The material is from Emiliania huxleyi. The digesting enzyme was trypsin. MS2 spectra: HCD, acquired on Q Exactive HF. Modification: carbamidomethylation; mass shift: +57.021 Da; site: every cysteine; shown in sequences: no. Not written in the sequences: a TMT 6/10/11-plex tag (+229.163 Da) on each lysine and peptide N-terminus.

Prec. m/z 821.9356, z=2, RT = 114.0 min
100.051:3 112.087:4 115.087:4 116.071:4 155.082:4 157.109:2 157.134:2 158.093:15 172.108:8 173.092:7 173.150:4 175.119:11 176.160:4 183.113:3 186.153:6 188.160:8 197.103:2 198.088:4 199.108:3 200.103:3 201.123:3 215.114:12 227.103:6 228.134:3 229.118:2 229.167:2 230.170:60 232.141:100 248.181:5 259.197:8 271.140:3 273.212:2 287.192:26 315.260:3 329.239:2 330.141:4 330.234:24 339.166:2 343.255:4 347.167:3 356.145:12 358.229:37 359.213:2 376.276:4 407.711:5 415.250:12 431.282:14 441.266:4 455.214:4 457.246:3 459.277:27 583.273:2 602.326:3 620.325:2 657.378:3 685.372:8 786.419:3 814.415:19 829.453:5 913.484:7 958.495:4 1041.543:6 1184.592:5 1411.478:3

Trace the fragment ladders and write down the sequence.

The neutral mass of the precursor (m/z 821.9356, 2+) is 1641.857 Da.

The y-ion series, read from the C-terminus, with a start of 19.018 (water plus a proton):
y1 175.119: +156.101 = R
y2 232.141: +57.022 = G
y3 347.167: +115.026 = D
y? 602.326: +255.159 = a gap that could be R + V
y? 829.453: +227.127 = a gap that could be A + R, or L/I + N, or Q + V
y? 958.495: +129.042 = E
y? 1184.592: +226.097 = a gap that could be E + P
Remaining mass between the last y ion and MH+: 458.27 = a gap that could be Q + T, after taking off the terminal +229.16

b series read N-terminus first; origin at a proton (1.007):
b1 287.192: +286.185 = G with the terminal +229.16
b2 358.229: +71.037 = A
b3 459.277: +101.048 = T
b5 685.372: +226.095 = a gap that could be E + P
b6 814.415: +129.043 = E
b7 913.484: +99.069 = V
b8 1041.543: +128.059 = Q

Sequence with mass gaps: GAT[226.095 Da]EVQ[255.159 Da]DGR.

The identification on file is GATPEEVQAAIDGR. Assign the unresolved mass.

226.095 = PE (calculated 226.095)
255.159 = AAI (calculated 255.158)
The peptide's calculated mass is 1641.853 Da.

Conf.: almost certain
What each peak is:
- y2, 232.141
- intact tag, 230.170
- b2, 358.229
- b3, 459.277
- b1, 287.192
- a2, 330.234
- b6, 814.415
- y1-17, 158.093
- a3, 431.282
- y2-17, 215.114
- internal PEE, 356.145
- y1, 175.119
- internal QA-28, 172.108
- a1, 259.197
- b5, 685.372
- b7, 913.484
- internal AT, 173.092
- internal PE, 227.103
- b8, 1041.543
- y11, 1184.592
- y8, 829.453
- b3-18, 441.266
- y3-17, 330.141
- internal AT-18, 155.082
- internal PEEV, 455.214
- imm R-17, 112.087
- y9, 958.495
- internal VQ, 228.134
- a6, 786.419
- internal TP, 199.108
- internal EV-28, 201.123
- internal QA, 200.103
- internal QAA, 271.140
- y6, 602.326
- a5, 657.378
- y3, 347.167
- y1-18, 157.109
- internal EV, 229.118
- internal PEEVQ, 583.273